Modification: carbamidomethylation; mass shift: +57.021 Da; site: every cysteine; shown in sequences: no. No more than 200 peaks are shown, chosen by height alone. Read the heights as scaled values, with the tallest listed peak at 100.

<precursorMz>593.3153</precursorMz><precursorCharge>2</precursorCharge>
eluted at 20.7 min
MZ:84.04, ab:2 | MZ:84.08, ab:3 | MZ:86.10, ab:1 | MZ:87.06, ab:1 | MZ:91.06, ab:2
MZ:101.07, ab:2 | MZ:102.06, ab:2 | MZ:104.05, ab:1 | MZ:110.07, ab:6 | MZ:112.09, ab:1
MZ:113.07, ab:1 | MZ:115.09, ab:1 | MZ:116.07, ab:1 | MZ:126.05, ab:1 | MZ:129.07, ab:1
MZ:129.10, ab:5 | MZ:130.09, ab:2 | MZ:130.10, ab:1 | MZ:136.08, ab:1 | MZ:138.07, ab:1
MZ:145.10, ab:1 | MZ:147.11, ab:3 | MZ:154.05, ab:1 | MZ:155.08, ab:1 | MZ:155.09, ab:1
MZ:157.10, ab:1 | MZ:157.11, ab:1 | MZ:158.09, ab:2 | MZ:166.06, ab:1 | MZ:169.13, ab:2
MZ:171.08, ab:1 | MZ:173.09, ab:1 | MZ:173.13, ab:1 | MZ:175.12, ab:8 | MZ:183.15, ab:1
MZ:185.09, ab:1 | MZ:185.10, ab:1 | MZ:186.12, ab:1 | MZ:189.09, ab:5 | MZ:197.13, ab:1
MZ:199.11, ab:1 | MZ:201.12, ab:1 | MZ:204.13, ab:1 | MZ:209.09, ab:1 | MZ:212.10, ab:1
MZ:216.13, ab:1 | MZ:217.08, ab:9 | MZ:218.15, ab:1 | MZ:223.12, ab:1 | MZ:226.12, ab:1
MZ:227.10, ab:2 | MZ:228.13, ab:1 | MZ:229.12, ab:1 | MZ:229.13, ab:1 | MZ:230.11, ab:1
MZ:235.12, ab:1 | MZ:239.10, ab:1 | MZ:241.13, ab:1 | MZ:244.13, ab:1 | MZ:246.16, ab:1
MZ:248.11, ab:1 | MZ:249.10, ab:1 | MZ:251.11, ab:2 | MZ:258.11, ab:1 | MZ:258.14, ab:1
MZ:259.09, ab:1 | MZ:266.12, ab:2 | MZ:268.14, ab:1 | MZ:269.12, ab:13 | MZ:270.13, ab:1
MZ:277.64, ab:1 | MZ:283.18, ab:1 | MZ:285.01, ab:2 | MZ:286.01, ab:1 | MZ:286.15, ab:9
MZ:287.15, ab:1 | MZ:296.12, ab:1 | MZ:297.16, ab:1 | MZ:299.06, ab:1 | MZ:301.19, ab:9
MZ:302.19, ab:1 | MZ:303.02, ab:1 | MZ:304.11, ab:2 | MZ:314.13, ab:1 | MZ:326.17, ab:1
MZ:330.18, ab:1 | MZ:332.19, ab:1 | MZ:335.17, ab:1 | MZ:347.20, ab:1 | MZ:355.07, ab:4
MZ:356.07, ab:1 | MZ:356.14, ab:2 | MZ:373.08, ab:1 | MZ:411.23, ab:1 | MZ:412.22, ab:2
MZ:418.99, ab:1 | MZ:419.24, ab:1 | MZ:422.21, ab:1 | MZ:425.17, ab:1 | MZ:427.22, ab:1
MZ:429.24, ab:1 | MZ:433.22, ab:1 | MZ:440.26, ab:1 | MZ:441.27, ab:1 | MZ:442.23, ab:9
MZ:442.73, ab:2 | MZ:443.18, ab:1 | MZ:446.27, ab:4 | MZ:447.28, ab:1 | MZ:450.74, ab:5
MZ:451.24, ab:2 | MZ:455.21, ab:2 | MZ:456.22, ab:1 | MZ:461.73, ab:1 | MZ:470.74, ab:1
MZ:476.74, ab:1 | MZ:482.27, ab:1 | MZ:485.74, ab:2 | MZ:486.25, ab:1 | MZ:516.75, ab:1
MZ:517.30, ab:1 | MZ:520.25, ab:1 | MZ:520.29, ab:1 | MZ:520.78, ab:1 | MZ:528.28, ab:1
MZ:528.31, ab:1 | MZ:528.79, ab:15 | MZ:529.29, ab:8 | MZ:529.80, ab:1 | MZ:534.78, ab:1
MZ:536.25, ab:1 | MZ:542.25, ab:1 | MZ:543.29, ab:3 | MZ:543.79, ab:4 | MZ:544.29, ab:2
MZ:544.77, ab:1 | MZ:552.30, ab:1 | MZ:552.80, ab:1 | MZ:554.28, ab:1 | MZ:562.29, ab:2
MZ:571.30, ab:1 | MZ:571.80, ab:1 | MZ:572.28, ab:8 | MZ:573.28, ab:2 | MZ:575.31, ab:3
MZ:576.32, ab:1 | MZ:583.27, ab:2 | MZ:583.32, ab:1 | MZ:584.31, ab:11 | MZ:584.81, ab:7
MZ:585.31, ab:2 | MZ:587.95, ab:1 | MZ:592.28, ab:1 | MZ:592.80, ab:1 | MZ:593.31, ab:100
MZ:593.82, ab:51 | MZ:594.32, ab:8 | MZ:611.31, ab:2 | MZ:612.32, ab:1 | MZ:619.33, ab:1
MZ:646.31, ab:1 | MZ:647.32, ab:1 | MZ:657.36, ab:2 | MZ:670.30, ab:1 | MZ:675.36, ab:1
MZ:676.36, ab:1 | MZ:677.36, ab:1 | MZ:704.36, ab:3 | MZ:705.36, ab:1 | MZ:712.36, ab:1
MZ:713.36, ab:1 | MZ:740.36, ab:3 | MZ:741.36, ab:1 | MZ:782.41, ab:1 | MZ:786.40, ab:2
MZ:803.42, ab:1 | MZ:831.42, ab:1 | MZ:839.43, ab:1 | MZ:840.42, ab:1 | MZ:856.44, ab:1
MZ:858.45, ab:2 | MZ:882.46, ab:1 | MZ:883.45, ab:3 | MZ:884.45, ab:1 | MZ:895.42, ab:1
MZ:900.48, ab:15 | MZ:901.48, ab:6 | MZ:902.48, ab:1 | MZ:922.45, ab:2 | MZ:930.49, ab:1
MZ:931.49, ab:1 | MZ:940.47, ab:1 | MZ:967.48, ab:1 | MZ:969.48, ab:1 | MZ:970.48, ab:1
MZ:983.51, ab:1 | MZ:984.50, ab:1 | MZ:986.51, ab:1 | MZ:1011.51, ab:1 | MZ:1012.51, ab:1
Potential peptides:
1. ERPVEEVTAR - 0.99
Molecular formula: C49H84N16O18
Error: +0.9 ppm
Intensity explained: 68%
Cleavages seen: 9 of 9
Taxon: Sparus aurata
Residues the ladder does not order: none
Peak annotations:
- parent++, 593.31
- parent++ isotope, 593.82
- y9++, 528.79
- y8, 900.48
- b2-NH3, 269.12
- parent-H2O++, 584.31
- y8-NH3++, 442.23
- b2, 286.15
- parent++ 2nd isotope, 594.32
- y9++ isotope, 529.29
- y1, 175.12
- parent-H2O++ isotope, 584.81
- y8 isotope, 901.48
- y8++, 450.74
- y4, 446.27
- y6, 704.36
- y8-NH3, 883.45
- b6, 740.36
- y5, 575.31
- int PV-CO, 169.13
- y8-NH3++ isotope, 442.73
- int PVEE, 455.21
- parent-H2O++ 2nd isotope, 585.31
- a1, 102.06
- y1-NH3, 158.09
- b5, 611.31
- imm E-H2O, 84.04
- y7-NH3, 786.40
- y8++ isotope, 451.24
- imm R-NH3, 112.09
- b9, 1011.51
- b2-H2O, 268.14
- y3-NH3, 330.18
- b7, 839.43
- y3, 347.20
- y2-NH3, 229.13
- y7, 803.42
- b2-NH3 isotope, 270.13
- int TA, 173.09
- b8, 940.47
- a9, 983.51
- y9++ 2nd isotope, 529.80
- y4-NH3, 429.24
- int PVE, 326.17
- y8 2nd isotope, 902.48
- int PV, 197.13
- y6 isotope, 705.36
- y8-H2O, 882.46
- y8-NH3 isotope, 884.45
- int EE, 259.09
- b8-H2O++, 461.73
- b9 isotope, 1012.51
- y2, 246.16
- b2 isotope, 287.15
- y1-H2O, 157.11
- b6 isotope, 741.36
- int PVEEV, 554.28
- b8++, 470.74
- int VT, 201.12
- int VT-CO, 173.13
- b7 isotope, 840.42
- y5 isotope, 576.32
- b4, 482.27
- b5-H2O++, 297.16
- a5, 583.32
- b5 isotope, 612.32
- int PVEE isotope, 456.22
- a6, 712.36
- y4 isotope, 447.28
- int TA-CO, 145.10
- int TA-H2O, 155.08
- int VE, 229.12
Likely interfering peptide: SESPEEVQPGK/2 at m/z 593.78, with y1 147.11, y2 204.13, b2 217.08, y3 301.19, b3 304.11, y5 528.31, y6 657.36, y9 970.48

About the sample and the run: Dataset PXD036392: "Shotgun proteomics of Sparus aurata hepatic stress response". organism=Sparus aurata. Sample conditions: material: liver; trial: overcrowding; time: 54 days. Proteolysis: trypsin. Measured on Q Exactive.